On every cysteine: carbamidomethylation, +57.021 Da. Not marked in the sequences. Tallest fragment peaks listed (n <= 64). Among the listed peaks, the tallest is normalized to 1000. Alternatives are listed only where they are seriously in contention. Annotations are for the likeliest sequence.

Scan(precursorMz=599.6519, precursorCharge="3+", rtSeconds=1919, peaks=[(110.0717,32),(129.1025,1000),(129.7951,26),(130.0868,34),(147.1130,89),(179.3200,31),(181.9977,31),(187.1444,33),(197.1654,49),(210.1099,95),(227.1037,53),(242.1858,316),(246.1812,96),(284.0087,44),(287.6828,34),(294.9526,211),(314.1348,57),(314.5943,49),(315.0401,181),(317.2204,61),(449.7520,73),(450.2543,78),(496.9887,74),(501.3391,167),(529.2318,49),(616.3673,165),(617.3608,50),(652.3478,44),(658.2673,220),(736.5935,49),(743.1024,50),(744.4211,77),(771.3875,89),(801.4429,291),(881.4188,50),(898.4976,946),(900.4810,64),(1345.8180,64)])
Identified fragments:
147.1130 → y1+
246.1812 → y2+
317.2204 → y3+
501.3391 → y5+
616.3673 → y6+
744.4211 → y7+
801.4429 → y8+
898.4976 → y9+
449.7520 → y9++
242.1858 → b2+
771.3875 → b7+
129.1025 → y1-H2O+
130.0868 → y1-NH3+
227.1037 → int PE
314.1348 → int PES
658.2673 → int PESSQ(+0.98)Q
450.2543 → y9++ 13C
Hits:
* LKPESSQ(+0.98)QPGQDALAVK [0.95]
Precursor error: +1.3 ppm; Intensity explained: 74%; Taxon: Homo sapiens; Observed mass: 1795.934 Da

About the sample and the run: The sample was taken from Homo sapiens. Digest: trypsin. The peptide ions were fragmented by HCD.